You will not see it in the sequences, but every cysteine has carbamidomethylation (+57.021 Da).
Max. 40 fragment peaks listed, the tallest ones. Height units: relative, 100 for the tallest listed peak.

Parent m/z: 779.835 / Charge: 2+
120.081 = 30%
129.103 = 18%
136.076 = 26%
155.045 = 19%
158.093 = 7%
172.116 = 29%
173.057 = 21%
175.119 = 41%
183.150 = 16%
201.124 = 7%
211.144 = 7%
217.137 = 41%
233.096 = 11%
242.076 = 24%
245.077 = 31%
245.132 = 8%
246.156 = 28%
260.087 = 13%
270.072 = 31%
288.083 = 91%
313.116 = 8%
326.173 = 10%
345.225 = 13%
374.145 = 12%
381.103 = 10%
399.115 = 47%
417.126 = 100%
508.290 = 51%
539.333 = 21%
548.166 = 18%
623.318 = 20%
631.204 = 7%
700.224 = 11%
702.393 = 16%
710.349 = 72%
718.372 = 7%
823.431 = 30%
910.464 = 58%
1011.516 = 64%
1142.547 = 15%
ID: (+27.99)-SGDEMTSLSDYVAR
ID confidence: 75%
Other candidates: S(+27.99)GDEMTSLSDYVAR 10%
Source protein: Histidine kinase/HSP90-like ATPase domain-containing protein (SMACR_04445, A0A8S8ZWW4)
Protein positions: 449-462
Fragment assignments, assuming the first: 417.126 [b4], 288.083 [b3], 710.349 [y6], 1011.516 [y9], 910.464 [y8], 508.290 [y4], 399.115 [b4-H2O], 175.119 [y1], 245.077 [int DE], 270.072 [b3-H2O], 823.431 [y7], 246.156 [y2], 136.076 [immonium Y], 173.057 [b2], 623.318 [y5], 155.045 [b2-H2O], 548.166 [b5], 1142.547 [y10], 345.225 [y3], 260.087 [a3], 233.096 [int MT], 631.204 [b6-H2O], 158.093 [y1-NH3], 201.124 [int SL]

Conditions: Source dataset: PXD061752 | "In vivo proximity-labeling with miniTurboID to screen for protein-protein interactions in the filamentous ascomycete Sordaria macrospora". The origin of the sample is Sordaria macrospora. The sample: material: mycelium, biotin affinity-enriched proteins; medium: Biomalt maize medium. Digestion enzyme: trypsin. Spectrometer: Q Exactive HF. Note that fragments of known charge are reported as if singly charged.